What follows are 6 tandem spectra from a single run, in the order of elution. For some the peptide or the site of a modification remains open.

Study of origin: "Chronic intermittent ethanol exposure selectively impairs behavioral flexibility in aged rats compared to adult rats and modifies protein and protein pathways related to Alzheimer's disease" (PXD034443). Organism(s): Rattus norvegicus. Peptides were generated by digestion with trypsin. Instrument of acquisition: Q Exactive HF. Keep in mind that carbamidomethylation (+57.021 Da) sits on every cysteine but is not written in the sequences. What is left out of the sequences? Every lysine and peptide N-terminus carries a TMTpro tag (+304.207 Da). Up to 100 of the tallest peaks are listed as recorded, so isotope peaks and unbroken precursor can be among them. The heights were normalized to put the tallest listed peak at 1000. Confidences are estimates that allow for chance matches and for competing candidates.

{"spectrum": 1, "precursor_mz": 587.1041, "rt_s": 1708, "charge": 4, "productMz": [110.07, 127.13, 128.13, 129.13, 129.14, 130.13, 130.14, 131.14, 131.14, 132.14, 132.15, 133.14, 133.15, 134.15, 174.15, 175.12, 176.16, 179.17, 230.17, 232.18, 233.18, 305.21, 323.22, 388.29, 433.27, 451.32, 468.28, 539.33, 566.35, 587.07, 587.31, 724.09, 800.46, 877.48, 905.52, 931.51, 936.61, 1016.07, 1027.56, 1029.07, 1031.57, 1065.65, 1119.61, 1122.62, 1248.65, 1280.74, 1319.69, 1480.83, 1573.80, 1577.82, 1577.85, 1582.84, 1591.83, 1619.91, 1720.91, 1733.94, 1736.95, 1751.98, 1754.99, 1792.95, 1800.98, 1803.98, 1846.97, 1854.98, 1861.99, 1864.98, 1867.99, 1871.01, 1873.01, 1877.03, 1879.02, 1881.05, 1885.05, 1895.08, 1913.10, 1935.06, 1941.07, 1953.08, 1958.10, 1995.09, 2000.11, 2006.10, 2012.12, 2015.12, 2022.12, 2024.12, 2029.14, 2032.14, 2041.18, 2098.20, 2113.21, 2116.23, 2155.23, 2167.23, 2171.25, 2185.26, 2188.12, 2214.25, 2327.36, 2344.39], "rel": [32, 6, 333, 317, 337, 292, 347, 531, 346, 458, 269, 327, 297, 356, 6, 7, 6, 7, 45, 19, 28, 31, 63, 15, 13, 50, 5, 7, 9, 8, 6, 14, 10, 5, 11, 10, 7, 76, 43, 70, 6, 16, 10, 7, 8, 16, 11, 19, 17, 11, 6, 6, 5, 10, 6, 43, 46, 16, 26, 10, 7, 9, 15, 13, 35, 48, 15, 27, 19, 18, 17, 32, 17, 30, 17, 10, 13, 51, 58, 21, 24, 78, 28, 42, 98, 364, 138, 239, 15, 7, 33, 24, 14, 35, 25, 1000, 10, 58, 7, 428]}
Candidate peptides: {"QKAEAD(-18.01)KNDK": "doubtful, 20%", "QKAEADKND(-18.01)K": "doubtful, 20%"}
Assignments (first sequence): 131.14 (tag reporter); 132.14 (tag reporter); 134.15 (tag reporter); 130.14 (tag reporter); 131.14 (tag reporter); 129.14 (tag reporter); 128.13 (tag reporter); 133.14 (tag reporter); 129.13 (tag reporter); 133.15 (tag reporter); 130.13 (tag reporter); 132.15 (tag reporter); 451.32 (y1); 305.21 (cleaved tag); 1895.08 (b9); 1480.83 (y8); 1065.65 (b4); 1280.74 (y6); 433.27 (b1); 566.35 (y2); 936.61 (b3); 127.13 (tag reporter)

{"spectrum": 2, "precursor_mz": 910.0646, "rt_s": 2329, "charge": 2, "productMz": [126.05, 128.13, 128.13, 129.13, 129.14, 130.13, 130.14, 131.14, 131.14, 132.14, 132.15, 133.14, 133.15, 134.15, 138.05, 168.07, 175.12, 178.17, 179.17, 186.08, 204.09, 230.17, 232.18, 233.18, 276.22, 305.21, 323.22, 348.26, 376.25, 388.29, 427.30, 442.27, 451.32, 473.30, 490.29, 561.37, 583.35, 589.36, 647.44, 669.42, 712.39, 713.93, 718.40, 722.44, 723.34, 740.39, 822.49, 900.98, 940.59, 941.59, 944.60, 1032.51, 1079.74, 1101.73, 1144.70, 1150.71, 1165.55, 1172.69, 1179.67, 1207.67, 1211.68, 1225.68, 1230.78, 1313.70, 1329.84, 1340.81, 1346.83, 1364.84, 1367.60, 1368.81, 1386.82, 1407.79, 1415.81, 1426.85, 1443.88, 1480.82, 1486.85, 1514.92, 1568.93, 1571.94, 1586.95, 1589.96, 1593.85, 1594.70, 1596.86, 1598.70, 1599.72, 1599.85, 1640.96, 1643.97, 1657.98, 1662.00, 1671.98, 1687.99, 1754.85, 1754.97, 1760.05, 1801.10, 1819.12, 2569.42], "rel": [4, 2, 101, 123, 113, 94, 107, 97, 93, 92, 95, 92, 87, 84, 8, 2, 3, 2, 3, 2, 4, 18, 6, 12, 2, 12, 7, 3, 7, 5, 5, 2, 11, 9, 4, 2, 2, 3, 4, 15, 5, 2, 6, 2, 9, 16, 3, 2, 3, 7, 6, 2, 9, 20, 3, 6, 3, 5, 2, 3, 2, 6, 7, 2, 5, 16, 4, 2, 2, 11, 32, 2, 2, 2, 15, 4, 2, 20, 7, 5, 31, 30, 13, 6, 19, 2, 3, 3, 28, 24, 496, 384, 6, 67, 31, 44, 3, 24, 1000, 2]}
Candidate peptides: {"ANVEKPVK plus a sodium ion in place of a proton (+21.982 Da), site not determined": "tentative, 40%", "AFAVYSRLRK": "doubtful, 10%"}
Assignments (first sequence): 1819.12 (parent); 129.13 (tag reporter); 129.14 (tag reporter); 130.14 (tag reporter); 128.13 (tag reporter); 131.14 (tag reporter); 132.15 (tag reporter); 130.13 (tag reporter); 131.14 (tag reporter); 132.14 (tag reporter); 133.14 (tag reporter); 133.15 (tag reporter); 134.15 (tag reporter); 1340.81 (a7); 740.39 (b4); 1443.88 (y7); 305.21 (cleaved tag); 451.32 (y1); 1368.81 (b7); 1079.74 (y4); 1230.78 (y5); 376.25 (b1); 1329.84 (y6); 1172.69 (b5); 712.39 (a4); 490.29 (b2); 647.44 (y3); 1144.70 (a5); 589.36 (b3); 348.26 (a1); 1426.85 (y7-NH3); 713.93 (y7-NH3++); 128.13 (tag reporter); 561.37 (a3); 722.44 (y7++)

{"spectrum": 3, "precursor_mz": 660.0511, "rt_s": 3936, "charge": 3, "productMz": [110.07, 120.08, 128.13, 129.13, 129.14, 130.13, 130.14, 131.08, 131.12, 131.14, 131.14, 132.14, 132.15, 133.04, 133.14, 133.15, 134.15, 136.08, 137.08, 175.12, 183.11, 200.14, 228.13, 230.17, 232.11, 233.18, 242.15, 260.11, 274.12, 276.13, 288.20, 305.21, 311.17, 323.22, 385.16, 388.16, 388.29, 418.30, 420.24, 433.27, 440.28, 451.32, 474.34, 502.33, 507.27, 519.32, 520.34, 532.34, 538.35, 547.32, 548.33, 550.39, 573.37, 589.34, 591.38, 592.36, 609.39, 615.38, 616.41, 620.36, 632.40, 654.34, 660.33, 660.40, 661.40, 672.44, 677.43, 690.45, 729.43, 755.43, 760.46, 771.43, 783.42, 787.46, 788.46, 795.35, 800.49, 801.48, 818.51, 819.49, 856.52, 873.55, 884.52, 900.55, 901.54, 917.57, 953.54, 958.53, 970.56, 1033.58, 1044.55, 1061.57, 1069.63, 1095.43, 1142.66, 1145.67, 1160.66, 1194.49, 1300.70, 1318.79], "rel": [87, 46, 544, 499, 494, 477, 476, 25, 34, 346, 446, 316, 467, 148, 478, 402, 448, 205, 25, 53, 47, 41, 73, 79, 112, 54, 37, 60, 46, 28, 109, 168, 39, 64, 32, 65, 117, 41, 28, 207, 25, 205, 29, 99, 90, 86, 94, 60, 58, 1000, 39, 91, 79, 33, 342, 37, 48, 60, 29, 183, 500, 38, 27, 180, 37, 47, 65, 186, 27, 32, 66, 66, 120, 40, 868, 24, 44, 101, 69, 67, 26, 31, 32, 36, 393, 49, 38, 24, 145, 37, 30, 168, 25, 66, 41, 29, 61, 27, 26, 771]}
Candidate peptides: unidentified

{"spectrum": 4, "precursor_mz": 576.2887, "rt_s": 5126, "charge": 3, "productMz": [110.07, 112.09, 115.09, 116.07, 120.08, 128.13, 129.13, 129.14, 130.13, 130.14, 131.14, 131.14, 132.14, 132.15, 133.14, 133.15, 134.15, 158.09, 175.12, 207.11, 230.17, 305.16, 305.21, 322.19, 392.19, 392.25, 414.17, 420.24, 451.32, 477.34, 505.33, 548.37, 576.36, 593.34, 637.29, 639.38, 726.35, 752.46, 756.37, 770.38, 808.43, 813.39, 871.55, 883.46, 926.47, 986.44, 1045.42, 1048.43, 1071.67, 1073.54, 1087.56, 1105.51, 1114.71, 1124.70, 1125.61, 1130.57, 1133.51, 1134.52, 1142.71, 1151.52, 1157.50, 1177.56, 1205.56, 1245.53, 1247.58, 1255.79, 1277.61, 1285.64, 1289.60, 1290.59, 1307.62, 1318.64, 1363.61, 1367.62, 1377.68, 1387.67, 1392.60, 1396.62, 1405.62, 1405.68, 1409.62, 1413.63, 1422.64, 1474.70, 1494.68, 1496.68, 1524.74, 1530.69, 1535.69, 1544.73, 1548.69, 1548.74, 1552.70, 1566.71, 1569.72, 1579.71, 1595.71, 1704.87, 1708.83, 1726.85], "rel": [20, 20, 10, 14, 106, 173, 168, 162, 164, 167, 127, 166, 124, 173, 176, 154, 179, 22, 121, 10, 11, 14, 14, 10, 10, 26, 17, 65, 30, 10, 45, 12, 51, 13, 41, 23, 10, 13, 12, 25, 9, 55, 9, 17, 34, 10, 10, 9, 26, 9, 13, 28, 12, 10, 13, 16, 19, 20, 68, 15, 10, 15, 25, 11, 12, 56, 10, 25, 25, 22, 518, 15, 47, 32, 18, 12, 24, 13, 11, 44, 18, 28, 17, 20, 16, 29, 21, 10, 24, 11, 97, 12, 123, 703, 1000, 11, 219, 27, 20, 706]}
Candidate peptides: {"DCGFLSQALSFR with a sodium ion in place of a proton (+21.982 Da) (unlocalised)": "tentative, 40%"}
Assignments: 1726.85 (parent); 134.15 (tag reporter); 133.14 (tag reporter); 132.15 (tag reporter); 128.13 (tag reporter); 129.13 (tag reporter); 130.14 (tag reporter); 131.14 (tag reporter); 130.13 (tag reporter); 129.14 (tag reporter); 133.15 (tag reporter); 131.14 (tag reporter); 132.14 (tag reporter); 175.12 (y1); 120.08 (imm. F); 1405.68 (b10); 1205.56 (b8); 1285.64 (y11); 158.09 (y1-NH3); 1134.52 (b7); 112.09 (imm. R-NH3); 1377.68 (a10); 1177.56 (a8); 1318.64 (b9); 305.16 (y2-NH3); 305.21 (cleaved tag); 1125.61 (y10); 593.34 (y5); 1387.67 (b10-H2O); 322.19 (y2); 392.19 (y3-NH3); 808.43 (y7)

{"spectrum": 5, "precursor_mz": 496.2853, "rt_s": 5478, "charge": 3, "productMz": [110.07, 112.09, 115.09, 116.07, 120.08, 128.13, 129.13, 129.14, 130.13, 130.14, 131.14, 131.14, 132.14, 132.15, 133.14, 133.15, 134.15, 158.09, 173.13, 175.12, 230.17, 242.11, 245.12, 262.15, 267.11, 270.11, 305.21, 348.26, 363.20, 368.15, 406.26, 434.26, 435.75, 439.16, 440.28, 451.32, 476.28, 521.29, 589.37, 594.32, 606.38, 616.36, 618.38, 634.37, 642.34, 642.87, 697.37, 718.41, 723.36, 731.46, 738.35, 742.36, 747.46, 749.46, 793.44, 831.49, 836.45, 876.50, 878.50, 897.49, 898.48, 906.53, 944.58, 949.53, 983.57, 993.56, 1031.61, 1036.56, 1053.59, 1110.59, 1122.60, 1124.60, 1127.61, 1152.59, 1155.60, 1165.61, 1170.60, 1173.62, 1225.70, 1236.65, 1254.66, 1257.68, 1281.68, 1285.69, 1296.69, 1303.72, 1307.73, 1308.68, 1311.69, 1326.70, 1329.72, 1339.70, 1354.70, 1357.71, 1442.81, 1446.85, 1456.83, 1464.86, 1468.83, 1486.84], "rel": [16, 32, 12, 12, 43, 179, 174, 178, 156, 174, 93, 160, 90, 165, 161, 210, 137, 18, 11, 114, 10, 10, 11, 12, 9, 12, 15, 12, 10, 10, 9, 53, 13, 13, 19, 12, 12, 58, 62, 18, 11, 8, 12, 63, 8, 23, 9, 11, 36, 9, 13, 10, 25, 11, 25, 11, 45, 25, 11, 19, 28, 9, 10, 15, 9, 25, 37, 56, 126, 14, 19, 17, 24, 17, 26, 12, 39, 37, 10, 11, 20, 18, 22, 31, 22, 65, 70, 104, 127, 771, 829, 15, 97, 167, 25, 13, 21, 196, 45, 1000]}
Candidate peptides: {"ESILELITSR and a sodium ion in place of a proton (+21.982 Da), position not fixed by the fragments": "fairly confident, 90%"}
Assignments: 1486.84 (parent); 133.15 (tag reporter); 128.13 (tag reporter); 129.14 (tag reporter); 129.13 (tag reporter); 130.14 (tag reporter); 132.15 (tag reporter); 133.14 (tag reporter); 131.14 (tag reporter); 130.13 (tag reporter); 134.15 (tag reporter); 1053.59 (y9); 175.12 (y1); 131.14 (tag reporter); 132.14 (tag reporter); 634.37 (b3); 589.37 (y5); 521.29 (b2); 1036.56 (y9-NH3); 434.26 (b1); 836.45 (y7-NH3); 723.36 (y6-NH3); 112.09 (imm. R-NH3); 898.48 (b5); 993.56 (b6-H2O); 747.46 (b4); 158.09 (y1-NH3); 949.53 (y8-NH3); 305.21 (cleaved tag); 476.28 (y4); 262.15 (y2); 606.38 (a3); 245.12 (y2-NH3); 1225.70 (b8); 363.20 (y3); 406.26 (a1); 616.36 (b3-H2O)

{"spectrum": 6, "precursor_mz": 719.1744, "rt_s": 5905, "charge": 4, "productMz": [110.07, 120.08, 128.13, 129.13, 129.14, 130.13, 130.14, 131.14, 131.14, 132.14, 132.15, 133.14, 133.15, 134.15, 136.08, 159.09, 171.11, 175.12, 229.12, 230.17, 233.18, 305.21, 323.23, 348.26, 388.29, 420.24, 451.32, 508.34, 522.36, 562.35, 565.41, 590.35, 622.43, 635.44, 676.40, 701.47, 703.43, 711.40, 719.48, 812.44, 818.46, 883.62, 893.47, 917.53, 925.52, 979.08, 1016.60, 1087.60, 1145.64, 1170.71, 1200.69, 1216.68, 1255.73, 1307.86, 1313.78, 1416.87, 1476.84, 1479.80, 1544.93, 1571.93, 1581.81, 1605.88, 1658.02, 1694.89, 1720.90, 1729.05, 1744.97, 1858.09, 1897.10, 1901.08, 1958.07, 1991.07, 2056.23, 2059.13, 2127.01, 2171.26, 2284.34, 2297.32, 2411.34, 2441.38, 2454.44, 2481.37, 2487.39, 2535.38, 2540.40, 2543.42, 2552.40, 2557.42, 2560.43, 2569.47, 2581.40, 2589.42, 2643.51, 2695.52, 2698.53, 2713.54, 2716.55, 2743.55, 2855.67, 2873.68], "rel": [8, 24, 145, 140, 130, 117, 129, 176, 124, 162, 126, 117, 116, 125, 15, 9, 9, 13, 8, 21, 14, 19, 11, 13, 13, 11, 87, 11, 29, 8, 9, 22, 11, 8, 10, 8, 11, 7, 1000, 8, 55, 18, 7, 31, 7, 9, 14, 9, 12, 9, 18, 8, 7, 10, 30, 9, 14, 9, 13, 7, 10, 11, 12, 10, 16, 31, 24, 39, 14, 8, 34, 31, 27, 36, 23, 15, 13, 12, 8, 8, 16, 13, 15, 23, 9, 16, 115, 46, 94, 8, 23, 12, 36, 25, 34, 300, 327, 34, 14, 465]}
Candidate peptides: not identified